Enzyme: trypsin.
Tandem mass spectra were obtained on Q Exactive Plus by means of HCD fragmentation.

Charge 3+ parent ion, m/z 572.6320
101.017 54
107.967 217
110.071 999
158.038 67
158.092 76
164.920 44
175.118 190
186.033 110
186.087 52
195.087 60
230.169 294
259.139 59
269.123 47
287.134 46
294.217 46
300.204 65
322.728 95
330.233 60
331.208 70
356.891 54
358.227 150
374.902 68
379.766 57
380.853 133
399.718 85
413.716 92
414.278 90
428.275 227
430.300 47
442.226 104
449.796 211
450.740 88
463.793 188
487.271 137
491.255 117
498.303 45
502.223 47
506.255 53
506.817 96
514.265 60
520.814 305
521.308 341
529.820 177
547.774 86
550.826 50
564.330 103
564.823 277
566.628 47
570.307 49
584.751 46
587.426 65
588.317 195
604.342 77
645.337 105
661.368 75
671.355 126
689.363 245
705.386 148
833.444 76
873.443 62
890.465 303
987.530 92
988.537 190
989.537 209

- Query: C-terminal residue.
  It is arginine (R).

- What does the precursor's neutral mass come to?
  Result 1714.874 Da; calc: (m/z − 1.00728) × 3.

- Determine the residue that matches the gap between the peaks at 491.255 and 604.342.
  The match is leucine or isoleucine (L/I): gap 113.087, residue mass 113.084.

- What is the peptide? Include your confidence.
  (tmt)-QETTHGQTINTTR (0.99)

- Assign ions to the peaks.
  110.07 imm H, 158.09 y1-NH3, 175.12 y1, 186.09 internal GQ, 195.09 internal HG, 230.17 cleaved tag, 259.14 y2-NH3, 269.12 internal GQT-H2O, 287.13 internal GQT, 330.23 a1, 358.23 b1, 413.72 b5++, 442.23 b6++, 487.27 b2, 491.26 y4, 506.26 b7++, 514.27 y9++, 547.77 b8-H2O++, 566.63 p-H2O+++, 570.31 b3-H2O, 588.32 b3, 604.34 y5, 661.37 a4, 671.36 b4-H2O, 689.36 b4, 705.39 y6, 833.44 y7, 873.44 y8-NH3, 890.47 y8

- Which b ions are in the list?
  b1, b2, b3, b4, b5, b6 and b7.

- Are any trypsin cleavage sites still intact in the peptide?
  No missed sites.

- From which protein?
  Filaggrin-2 (FLG2, Q5D862, Homo sapiens), residues 1236 to 1248.

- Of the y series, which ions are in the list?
  y1, y4, y5, y6, y7, y8 and y9.